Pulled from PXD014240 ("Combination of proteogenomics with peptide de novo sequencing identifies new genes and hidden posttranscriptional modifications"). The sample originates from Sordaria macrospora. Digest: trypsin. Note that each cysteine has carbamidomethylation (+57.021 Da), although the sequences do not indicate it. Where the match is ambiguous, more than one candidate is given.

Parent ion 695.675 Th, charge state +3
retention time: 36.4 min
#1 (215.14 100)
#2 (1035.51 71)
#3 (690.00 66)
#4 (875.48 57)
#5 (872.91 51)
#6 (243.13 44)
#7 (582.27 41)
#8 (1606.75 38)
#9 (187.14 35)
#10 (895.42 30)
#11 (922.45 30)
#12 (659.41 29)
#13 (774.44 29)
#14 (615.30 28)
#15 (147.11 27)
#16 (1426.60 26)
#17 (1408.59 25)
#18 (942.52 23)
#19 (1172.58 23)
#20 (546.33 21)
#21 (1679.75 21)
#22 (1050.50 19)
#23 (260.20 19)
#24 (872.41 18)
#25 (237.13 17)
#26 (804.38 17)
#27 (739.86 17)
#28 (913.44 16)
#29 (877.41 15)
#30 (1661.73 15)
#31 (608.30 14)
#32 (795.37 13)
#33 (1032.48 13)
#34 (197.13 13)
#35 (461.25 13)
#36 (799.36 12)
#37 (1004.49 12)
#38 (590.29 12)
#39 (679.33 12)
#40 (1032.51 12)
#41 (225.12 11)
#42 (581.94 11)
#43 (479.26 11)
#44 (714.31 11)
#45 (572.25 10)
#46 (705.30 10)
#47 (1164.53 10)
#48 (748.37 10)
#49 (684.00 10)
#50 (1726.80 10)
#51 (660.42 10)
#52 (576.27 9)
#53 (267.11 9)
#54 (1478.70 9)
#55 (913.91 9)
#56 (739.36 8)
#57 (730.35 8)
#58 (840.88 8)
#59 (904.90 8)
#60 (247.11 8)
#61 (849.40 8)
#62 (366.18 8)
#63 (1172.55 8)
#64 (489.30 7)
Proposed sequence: EIVHEASFHCTDLGTQIK
Estimated probability: 99%
Modifications: only the fixed ones
Bond coverage: 14 of 17
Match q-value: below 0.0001
Protein: 3-hydroxyanthranilate 3,4-dioxygenase (BNA1, A0A8S8ZUR1)
Location: 126-143
Species: Sordaria macrospora
Precursor neutral mass: 2084.003 Da
Order not fixed by the main ion series: E1-I2, S7-F8, T15-Q16
Interpreted peaks: 147.11 (y1+), 215.14 (a2+), 225.12 (b2-H2O+), 237.13 (internal VH), 243.13 (b2+), 260.20 (y2+), 267.11 (internal HE), 366.18 (internal VHE), 461.25 (b4-H2O+), 479.26 (b4+), 489.30 (y4+), 546.33 (y5+), 581.94 (y15+++), 590.29 (b5-H2O+), 608.30 (b5+), 659.41 (y6+), 679.33 (b6+), 690.00 (prec-NH3+++), 730.35 (y13-H2O++), 739.36 (y13++), 748.37 (b7-H2O+), 774.44 (y7+), 795.37 (y14-NH3++), 872.41 (y15++), 875.48 (y8+), 895.42 (b8-H2O+), 904.90 (b16-NH3++), 913.44 (b8+), 1032.48 (b9-H2O+), 1035.51 (y9+), 1050.50 (b9+), 1172.58 (y10+), 1408.59 (b12-H2O+), 1426.60 (b12+), 1606.75 (y14+), 1679.75 (b15-H2O+)